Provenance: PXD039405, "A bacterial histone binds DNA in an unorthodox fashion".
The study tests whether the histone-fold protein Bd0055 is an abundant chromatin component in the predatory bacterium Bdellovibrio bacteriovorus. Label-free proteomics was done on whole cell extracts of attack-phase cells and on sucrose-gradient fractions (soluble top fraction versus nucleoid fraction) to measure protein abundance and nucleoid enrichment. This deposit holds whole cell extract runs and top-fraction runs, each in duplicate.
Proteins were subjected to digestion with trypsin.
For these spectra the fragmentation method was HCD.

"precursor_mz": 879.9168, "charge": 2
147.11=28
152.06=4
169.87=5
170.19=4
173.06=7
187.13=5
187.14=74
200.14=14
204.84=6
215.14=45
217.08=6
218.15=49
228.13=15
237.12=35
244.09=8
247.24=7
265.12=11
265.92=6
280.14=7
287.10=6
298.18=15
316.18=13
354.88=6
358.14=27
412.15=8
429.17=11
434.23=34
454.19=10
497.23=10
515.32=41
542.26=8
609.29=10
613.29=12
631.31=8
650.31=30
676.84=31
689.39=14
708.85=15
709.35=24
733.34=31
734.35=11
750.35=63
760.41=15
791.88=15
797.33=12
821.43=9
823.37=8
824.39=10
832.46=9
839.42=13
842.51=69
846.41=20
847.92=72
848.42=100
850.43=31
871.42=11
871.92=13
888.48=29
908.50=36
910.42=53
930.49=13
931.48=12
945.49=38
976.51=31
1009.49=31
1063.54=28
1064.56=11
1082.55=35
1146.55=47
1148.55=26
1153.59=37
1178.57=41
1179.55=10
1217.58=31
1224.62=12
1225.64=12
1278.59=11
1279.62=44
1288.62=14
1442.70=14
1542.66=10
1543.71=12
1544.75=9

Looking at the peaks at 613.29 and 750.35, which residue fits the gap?
The match is histidine (H): gap 137.06, residue mass 137.06.

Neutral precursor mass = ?
Computed: 1757.819 Da. Method: (m/z − 1.00728) × 2.

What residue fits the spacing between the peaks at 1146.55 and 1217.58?
They sit 71.03 apart, and that matches alanine (A) (residue mass 71.04).

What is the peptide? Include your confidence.
INDGAAAHVLM[Oxidation]SESEAK
P(correct): 99%

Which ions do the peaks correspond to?
parent-CH4SO++ M+1 at 848.42 | parent-CH4SO++ at 847.92 | b8+ at 750.35 | y8+ at 910.42 | y2+ at 218.15 | y10+ at 1146.55 | b12-H2O+ at 1178.57 | b10-NH3+ at 945.49 | y11-CH4SO+ at 1153.59 | y10-CH4SO+ at 1082.55 | y4+ at 434.23 | y11+ at 1217.58 | b8-NH3+ at 733.34 | y9+ at 1009.49 | y14-CH4SO++ at 676.84 | y6+ at 650.31 | y1+ at 147.11 | int NDGA at 358.14 | y14++ M+1 at 709.35 | b2+ at 228.13 | y14++ at 708.85 | y12+ at 1288.62 | a2+ at 200.14 | parent-NH3++ M+1 at 871.92 | y7+ at 797.33 | y12-CH4SO+ M+1 at 1225.64 | y12-CH4SO+ at 1224.62 | b7+ at 613.29 | parent-NH3++ at 871.42 | b5-NH3+ at 454.19 | b12-NH3+ at 1179.55 | y11++ at 609.29 | y16++ at 823.37 | int DGA at 244.09 | b6+ at 542.26 | int AAH at 280.14 | int NDG at 287.10